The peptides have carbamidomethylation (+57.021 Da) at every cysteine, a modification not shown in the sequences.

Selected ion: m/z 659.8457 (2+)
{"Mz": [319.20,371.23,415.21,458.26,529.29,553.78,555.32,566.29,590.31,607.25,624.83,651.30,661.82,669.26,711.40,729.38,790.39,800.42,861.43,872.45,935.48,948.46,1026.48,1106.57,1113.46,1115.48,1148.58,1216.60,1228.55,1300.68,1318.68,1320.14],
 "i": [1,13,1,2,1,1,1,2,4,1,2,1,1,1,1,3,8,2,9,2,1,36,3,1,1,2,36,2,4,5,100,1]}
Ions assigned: y3 +ATK at 319.20, y6 +AAE at 590.31, y8 +EA at 790.39, y9 +A at 861.43, y10 +S at 948.46, y11 +K[Lactyl] at 1148.58, b3 +AVK[Lactyl] at 371.23, b4 +S at 458.26, b7 +AEA at 729.38, b8 +A at 800.42, p at 1318.68
Proposed peptide: AVK[Lactyl]SAEAAAEATK - fair

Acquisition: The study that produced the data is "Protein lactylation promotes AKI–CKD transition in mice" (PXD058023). Biological source: Mus musculus. Sample details: material: kidney. Proteolytic enzyme: trypsin. Run on timsTOF Pro. Fragment m/z values are singly charged equivalents where a charge could be assigned, and as recorded otherwise.